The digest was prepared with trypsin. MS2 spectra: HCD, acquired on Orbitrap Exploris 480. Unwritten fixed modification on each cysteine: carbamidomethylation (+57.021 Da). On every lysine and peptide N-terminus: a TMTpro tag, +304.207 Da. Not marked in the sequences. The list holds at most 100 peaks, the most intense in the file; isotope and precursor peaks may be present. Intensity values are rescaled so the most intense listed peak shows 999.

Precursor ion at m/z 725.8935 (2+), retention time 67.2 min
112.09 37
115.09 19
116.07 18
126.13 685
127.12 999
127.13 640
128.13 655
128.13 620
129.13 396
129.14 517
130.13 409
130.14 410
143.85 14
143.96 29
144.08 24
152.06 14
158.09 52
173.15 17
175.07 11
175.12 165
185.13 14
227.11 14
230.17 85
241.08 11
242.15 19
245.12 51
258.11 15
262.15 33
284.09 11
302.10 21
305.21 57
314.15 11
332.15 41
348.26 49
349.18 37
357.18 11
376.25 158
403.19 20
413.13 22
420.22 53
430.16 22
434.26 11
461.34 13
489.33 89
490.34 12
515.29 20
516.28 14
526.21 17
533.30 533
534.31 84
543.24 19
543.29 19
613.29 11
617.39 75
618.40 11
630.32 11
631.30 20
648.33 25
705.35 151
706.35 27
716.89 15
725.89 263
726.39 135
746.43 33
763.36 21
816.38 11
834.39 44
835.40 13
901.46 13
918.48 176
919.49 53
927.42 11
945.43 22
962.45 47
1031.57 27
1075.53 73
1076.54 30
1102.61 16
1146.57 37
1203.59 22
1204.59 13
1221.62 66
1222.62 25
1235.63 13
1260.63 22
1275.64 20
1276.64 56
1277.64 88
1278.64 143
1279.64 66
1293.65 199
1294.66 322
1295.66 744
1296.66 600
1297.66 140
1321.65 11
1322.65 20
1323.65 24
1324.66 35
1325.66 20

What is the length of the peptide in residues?
The peptide is 11 residues long.

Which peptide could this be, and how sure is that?
ALQEGDLASSR, very high

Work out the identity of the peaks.
175.12 = y1 | 262.15 = y2 | 349.18 = y3 | 420.22 = y4 | 533.30 = y5 | 648.33 = y6 | 705.35 = y7 | 834.39 = y8 | 962.45 = y9 | 1075.53 = y10 | 376.25 = b1 | 489.33 = b2 | 617.39 = b3 | 746.43 = b4 | 918.48 = b6 | 1031.57 = b7 | 1102.61 = b8 | 158.09 = y1-NH3 | 245.12 = y2-NH3 | 332.15 = y3-NH3 | 403.19 = y4-NH3 | 515.29 = y5-H2O | 516.28 = y5-NH3 | 630.32 = y6-H2O | 631.30 = y6-NH3 | 816.38 = y8-H2O | 945.43 = y9-NH3 | 901.46 = b6-NH3 | 348.26 = a1 | 461.34 = a2 | 716.89 = prec-H2O++ | 725.89 = prec++ | 175.07 = SS internal | 185.13 = LA internal | 242.15 = LQ internal | 258.11 = QE internal | 284.09 = EGD-H2O internal | 302.10 = EGD internal | 357.18 = GDLA internal | 430.16 = QEGD internal | 112.09 = imm. R-NH3 | 305.21 = tag ion | 126.13 = reporter ion | 127.12 = reporter ion | 127.13 = reporter ion | 128.13 = reporter ion | 128.13 = reporter ion | 129.13 = reporter ion | 129.14 = reporter ion | 130.13 = reporter ion | 130.14 = reporter ion | 490.34 = b2 13C | 534.31 = y5 13C | 618.40 = b3 13C | 706.35 = y7 13C | 726.39 = prec++ 13C | 835.40 = y8 13C | 919.49 = b6 13C | 1076.54 = y10 13C

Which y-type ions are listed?
y1, y2, y3, y4, y5, y6, y7, y8, y9 and y10.

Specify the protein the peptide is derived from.
Exocyst complex component 1 (EXOC1, Q9NV70), residues 289 to 299.

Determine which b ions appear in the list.
b1, b2, b3, b4, b6, b7 and b8.